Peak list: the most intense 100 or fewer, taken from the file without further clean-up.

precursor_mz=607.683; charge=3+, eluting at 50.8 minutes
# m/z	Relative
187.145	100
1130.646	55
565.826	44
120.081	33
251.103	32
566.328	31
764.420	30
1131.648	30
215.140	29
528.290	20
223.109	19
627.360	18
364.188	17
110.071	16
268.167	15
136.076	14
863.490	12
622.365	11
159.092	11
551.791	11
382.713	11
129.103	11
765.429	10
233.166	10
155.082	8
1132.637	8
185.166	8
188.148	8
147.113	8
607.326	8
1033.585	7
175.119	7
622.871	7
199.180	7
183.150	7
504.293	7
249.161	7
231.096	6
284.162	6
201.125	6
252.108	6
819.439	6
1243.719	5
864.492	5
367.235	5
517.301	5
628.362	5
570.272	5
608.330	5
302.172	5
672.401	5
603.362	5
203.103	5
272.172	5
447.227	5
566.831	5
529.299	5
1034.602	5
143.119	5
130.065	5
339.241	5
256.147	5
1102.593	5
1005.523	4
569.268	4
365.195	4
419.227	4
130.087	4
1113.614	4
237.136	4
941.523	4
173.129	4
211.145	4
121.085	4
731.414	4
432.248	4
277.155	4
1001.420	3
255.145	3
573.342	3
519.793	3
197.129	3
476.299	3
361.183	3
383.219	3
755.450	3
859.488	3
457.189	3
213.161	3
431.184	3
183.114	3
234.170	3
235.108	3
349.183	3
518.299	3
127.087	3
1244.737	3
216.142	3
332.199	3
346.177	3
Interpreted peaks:
mz,ion
110.071,H immonium
127.087,int(PG-CO)
136.076,Y immonium
155.082,int(PG)
173.129,int(LS-CO)
175.119,y1
183.114,int(LS-H2O)
183.150,int(LP-CO)
185.166,int(LV-CO)
187.145,a2
188.148,a2 iso1
197.129,b2-H2O
201.125,int(LS)
211.145,int(LP)
213.161,int(LV)
215.140,b2
216.142,b2 iso1
223.109,int(SY-CO)
237.136,int(VH)
249.161,int(YI-CO)
251.103,int(SY)
252.108,int(SY) iso1
255.145,y2-NH3
268.167,int(LPG)
272.172,y2
277.155,int(YI)
284.162,b3-H2O
302.172,b3
346.177,int(LSY-H2O)
364.188,int(LSY)
365.195,int(HVGA)
367.235,int(PGLV)
382.713,y7++
432.248,y8++
447.227,b4-H2O
504.293,int(PGLVH)
517.301,y10++
528.290,y5
565.826,y11++
566.328,y11++ iso1
566.831,y11++ iso2
603.362,int(PGLVHV)
622.365,y12++
622.871,y12++ iso1
627.360,y6
628.362,y6 iso1
764.420,y7
765.429,y7 iso1
863.490,y8
864.492,y8 iso1
1033.585,y10
1113.614,y11-NH3
1130.646,y11
1131.648,y11 iso1
1243.719,y12
Top candidate: TLSYILPGLVHVGAQPR
Confidence: very high, 99%
PTMs: none; Theoretical neutral mass: 1820.0309 Da; Matched intensity: 74%; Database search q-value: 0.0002; Neutral mass: 1820.027 Da

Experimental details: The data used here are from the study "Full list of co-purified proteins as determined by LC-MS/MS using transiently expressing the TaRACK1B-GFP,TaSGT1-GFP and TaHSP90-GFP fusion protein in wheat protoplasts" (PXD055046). The sample comes from Triticum aestivum. Experimental condition: material: protoplasts; genotype: transient expression of TaSGT1-GFP; treatment: bait TaSGT1-GFP; time: 16 h after transfection; extract: immunoprecipitation eluate. The protease used was trypsin. Precursor fragmentation: HCD.